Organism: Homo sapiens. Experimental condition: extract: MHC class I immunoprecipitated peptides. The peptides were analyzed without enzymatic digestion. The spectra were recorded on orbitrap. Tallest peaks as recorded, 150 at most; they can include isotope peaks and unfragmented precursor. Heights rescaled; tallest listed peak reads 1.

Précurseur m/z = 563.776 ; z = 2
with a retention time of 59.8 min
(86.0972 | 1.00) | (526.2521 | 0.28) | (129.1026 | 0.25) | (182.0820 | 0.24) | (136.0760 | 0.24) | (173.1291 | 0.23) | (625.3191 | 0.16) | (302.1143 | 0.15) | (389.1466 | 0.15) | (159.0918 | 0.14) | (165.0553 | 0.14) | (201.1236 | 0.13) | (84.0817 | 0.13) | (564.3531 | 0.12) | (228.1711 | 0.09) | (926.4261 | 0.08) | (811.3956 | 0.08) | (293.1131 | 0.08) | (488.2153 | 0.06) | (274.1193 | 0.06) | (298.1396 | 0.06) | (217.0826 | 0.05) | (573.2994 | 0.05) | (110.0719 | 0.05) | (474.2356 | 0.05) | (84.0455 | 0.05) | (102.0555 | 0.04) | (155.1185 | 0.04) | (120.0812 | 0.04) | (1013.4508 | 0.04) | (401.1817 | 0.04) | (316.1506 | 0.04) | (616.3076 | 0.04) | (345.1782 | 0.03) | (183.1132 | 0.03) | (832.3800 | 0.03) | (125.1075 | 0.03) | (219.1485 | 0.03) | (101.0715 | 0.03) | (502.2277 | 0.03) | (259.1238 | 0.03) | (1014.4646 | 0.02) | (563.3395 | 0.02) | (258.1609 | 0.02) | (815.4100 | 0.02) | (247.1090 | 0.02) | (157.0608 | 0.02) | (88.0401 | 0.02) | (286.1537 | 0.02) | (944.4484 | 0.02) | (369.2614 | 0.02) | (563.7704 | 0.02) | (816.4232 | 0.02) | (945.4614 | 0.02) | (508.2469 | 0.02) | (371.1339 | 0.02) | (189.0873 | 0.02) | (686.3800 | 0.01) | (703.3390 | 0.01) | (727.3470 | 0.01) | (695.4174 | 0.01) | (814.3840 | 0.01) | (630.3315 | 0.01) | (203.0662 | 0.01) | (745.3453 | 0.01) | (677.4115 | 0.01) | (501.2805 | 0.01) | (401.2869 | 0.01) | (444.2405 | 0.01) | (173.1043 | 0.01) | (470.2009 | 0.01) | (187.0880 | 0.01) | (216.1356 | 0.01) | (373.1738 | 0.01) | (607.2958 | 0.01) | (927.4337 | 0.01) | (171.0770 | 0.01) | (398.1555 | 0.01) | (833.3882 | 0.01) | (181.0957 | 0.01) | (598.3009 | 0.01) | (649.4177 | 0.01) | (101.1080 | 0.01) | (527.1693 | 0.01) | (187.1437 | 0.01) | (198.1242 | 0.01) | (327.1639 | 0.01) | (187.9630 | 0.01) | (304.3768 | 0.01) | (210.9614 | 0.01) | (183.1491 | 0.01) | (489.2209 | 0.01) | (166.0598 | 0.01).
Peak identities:
182.0820 → y1 +Y
398.1555 → y3 +SE
526.2521 → y4 +K
625.3191 → y5 +V
811.3956 → y6 +W
926.4261 → y7 +D
1013.4508 → y8 +S
201.1236 → b2 +LS
316.1506 → b3 +D
502.2277 → b4 +W
816.4232 → b7 +VKS
293.1131 → y2-H2O
508.2469 → y4-H2O
183.1132 → b2-H2O
298.1396 → b3-H2O
173.1291 → a2
474.2356 → a4
563.7704 → parent++
189.0873 → internal SE-CO
198.1242 → internal KS-H2O
203.0662 → internal SD
216.1356 → internal KS
217.0826 → internal SE
228.1711 → internal VK
258.1609 → internal WV-CO
274.1193 → internal DW-CO
286.1537 → internal WV
302.1143 → internal DW
327.1639 → internal KSE-H2O
345.1782 → internal KSE
371.1339 → internal SDW-H2O
389.1466 → internal SDW
401.1817 → internal DWV
488.2153 → internal SDWV
501.2805 → internal WVKS
84.0455 → immonium E-H2O
84.0817 → immonium K-NH3
86.0972 → immonium L/I
88.0401 → immonium D
101.1080 → immonium K
102.0555 → immonium E
136.0760 → immonium Y
159.0918 → immonium W
489.2209 → internal SDWV 13C
927.4337 → y7 13C
Call: LSDWVKSEY
Estimated probability: 0.99
Modified residues: none | Monoisotopic mass: 1125.5342 Da | Explained intensity: 75% | Protein: Slit homolog 2 protein (SLIT2, O94813) | Protein positions: 870-878